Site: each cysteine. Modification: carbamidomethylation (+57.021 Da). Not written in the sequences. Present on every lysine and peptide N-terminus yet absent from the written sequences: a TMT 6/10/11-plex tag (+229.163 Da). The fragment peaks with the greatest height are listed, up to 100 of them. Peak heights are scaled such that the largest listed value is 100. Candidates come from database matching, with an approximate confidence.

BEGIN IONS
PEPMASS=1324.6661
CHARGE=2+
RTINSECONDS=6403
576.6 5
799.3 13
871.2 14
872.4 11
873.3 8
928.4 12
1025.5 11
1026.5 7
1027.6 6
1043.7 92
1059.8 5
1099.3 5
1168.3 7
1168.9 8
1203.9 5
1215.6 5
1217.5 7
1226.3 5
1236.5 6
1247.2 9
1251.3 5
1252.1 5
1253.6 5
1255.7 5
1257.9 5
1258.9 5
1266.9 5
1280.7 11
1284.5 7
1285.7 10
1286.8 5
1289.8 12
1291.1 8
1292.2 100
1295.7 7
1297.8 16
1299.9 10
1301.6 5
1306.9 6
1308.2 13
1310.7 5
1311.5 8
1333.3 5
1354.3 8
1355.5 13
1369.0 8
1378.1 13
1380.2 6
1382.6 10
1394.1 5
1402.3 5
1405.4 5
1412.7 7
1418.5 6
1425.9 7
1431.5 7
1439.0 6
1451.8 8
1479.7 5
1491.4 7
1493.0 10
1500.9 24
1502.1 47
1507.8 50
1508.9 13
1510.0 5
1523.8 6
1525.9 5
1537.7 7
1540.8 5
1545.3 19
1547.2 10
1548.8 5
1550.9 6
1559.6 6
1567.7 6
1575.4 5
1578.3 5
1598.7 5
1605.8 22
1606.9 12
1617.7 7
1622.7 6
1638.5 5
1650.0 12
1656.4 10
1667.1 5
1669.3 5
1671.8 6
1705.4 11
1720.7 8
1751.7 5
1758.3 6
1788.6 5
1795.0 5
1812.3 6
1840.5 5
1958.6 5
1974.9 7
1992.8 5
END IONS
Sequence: QEALQEDPLES[+79.9663]FNYVLSK
How sure: 85%
Other contenders: QEALQEDPLESFNYVLS[+79.9663]K, probability 15%
Same sequence; the site is what is uncertain.
Modified residues: phosphorylation on S11
Molecular formula: C110[13C]8H185N24[15N]2O40P
Precursor error: -0.4 ppm
Explained intensity: 28%
Bond coverage: 5 of 17
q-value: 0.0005
Protein match: DNA excision repair protein ERCC-6-like (ERCC6L, Q2NKX8)
Position in protein: 854-871
Measured neutral mass: 2647.318 Da
Matched peaks for the leading candidate: 799.3: b5, 928.4: b6, 1025.5: b7-H2O, 1043.7: b7, 1236.5: b9-NH3, 1253.6: b9, 1297.8: y9-H3PO4, 1382.6: b10, 1451.8: b11-H3PO4, 1507.8: y11-H3PO4, 1598.7: b12-H3PO4, 1605.8: y11, 1606.9: y11 M+1, 1622.7: y12-H3PO4, 1720.7: y12, 1751.7: y13-H3PO4, 1974.9: b15-H3PO4

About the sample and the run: Biological source: Homo sapiens. Sample conditions: strain: HEK293T; material: cells; extract: phosphopeptide enrichment (Fe-NTA); fraction: 5. Proteolytic enzyme: trypsin. The spectra come from Orbitrap Fusion Lumos, and fragmentation was by CID. Expect fragment mass errors of up to 0.5 m/z.